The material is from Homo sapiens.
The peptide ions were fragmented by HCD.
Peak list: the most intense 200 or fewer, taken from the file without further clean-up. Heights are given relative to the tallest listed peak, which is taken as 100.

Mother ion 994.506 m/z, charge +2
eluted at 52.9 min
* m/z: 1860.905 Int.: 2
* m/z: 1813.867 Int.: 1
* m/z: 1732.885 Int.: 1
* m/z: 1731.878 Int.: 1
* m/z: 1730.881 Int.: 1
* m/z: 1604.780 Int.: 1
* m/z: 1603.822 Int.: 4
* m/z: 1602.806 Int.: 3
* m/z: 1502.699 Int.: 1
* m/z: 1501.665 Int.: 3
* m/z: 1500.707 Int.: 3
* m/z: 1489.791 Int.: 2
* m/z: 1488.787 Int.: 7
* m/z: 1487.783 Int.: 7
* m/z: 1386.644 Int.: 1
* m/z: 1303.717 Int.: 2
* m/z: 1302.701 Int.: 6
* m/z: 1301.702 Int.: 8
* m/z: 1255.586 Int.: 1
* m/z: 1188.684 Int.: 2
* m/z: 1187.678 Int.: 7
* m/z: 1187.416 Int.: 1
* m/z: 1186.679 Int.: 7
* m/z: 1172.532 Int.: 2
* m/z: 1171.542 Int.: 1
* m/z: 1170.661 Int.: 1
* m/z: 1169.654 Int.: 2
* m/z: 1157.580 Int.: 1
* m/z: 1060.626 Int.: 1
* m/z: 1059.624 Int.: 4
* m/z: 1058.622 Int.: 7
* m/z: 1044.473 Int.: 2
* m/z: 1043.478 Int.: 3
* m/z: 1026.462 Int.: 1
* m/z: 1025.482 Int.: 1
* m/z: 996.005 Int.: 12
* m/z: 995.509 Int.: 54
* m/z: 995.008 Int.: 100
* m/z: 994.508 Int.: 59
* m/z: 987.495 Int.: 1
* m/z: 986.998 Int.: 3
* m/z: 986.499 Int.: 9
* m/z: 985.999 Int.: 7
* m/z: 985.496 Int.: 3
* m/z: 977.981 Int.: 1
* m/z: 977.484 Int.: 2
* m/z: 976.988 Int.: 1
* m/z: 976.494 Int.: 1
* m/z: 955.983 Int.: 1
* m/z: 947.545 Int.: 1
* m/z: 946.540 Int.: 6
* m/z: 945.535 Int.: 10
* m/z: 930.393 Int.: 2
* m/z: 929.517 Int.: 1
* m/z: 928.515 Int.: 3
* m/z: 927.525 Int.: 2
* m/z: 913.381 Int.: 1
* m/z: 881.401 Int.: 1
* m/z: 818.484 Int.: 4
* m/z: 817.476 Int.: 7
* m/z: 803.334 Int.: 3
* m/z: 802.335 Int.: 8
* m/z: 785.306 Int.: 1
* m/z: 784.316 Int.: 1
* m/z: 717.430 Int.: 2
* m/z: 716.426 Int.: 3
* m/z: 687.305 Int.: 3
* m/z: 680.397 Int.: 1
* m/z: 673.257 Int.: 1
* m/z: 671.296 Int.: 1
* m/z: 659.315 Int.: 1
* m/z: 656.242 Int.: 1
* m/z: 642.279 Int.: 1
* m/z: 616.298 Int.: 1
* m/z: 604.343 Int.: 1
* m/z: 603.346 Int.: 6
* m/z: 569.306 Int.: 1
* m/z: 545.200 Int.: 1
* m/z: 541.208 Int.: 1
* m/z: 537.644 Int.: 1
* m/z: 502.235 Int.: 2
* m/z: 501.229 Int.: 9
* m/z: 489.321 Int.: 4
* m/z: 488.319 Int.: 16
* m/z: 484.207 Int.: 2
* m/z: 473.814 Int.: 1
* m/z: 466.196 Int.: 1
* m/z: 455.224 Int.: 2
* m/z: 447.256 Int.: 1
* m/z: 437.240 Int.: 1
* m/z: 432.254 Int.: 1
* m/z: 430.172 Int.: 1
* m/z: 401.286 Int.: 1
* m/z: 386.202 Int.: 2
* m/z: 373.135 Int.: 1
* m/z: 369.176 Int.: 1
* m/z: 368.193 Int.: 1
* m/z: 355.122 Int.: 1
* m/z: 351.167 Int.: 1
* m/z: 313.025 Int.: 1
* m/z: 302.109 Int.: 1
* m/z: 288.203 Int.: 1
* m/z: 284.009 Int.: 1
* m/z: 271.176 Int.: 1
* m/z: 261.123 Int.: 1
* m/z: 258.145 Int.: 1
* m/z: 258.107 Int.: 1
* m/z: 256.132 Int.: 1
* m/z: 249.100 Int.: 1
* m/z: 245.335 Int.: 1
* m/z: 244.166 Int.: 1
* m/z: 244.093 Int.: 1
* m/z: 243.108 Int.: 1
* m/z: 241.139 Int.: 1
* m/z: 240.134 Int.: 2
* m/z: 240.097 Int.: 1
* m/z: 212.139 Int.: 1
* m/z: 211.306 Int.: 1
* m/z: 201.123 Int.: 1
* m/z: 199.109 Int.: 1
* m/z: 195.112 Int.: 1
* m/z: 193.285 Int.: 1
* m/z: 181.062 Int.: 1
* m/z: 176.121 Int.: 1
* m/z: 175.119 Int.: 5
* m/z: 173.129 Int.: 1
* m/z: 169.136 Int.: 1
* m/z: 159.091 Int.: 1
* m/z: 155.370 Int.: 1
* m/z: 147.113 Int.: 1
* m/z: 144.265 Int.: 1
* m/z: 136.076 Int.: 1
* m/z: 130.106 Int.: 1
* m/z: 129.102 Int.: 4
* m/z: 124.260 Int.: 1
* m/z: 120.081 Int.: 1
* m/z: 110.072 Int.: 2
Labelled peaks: 175.119 y1+; 288.203 y2+; 401.286 y3+; 488.319 y4+; 603.346 y5+; 716.426 y6+; 817.476 y7+; 945.535 y8+; 1058.622 y9+; 1186.679 y10+; 1301.702 y11+; 1487.783 y12+; 1602.806 y13+; 1730.881 y14+; 258.145 b2+; 386.202 b3+; 501.229 b4+; 687.305 b5+; 802.335 b6+; 930.393 b7+; 1043.478 b8+; 1171.542 b9+; 1500.707 b12+; 271.176 y2-NH3+; 927.525 y8-H2O+; 928.515 y8-NH3+; 1169.654 y10-NH3+; 240.134 b2-H2O+; 368.193 b3-H2O+; 369.176 b3-NH3+; 484.207 b4-NH3+; 785.306 b6-NH3+; 1026.462 b8-NH3+; 659.315 a5+; 985.496 precursor-H2O++; 985.999 precursor-NH3++; 994.508 precursor++; 173.129 internal SL-CO; 201.123 internal SL; 240.097 internal EQ-H2O; 244.093 internal QD; 258.107 internal EQ; 355.122 internal EQD-H2O; 373.135 internal EQD; 430.172 internal QDW; 545.200 internal QDWD; 159.091 immonium W; 176.121 y1+ isotope; 241.139 b2-H2O+ isotope; 489.321 y4+ isotope; 502.235 b4+ isotope; 717.430 y6+ isotope; 803.334 b6+ isotope; 818.484 y7+ isotope; 929.517 y8-NH3+ isotope; 946.540 y8+ isotope; 947.545 y8+ 2nd isotope; 986.499 precursor-NH3++ isotope; 986.998 precursor-NH3++ 2nd isotope; 987.495 precursor-NH3++ 3rd isotope; 995.008 precursor++ isotope; 995.509 precursor++ 2nd isotope; 996.005 precursor++ 3rd isotope; 1044.473 b8+ isotope; 1059.624 y9+ isotope; 1060.626 y9+ 2nd isotope; 1170.661 y10-NH3+ isotope; 1187.678 y10+ isotope; 1188.684 y10+ 2nd isotope; 1302.701 y11+ isotope; 1488.787 y12+ isotope; 1489.791 y12+ 2nd isotope; 1603.822 y13+ isotope; 1731.878 y14+ isotope; 1732.885 y14+ 2nd isotope
Putative peptide: KEQDWDQIQTIDSLLR
Match confidence: 99%
Modified residues: none
Molecular formula: C86H138N24O30
Theoretical neutral mass: 1987.0011 Da
Explained intensity: 90%
Bonds covered: 14 of 15
Precursor neutral mass: 1986.997 Da
Order not fixed by the main ion series: K1-E2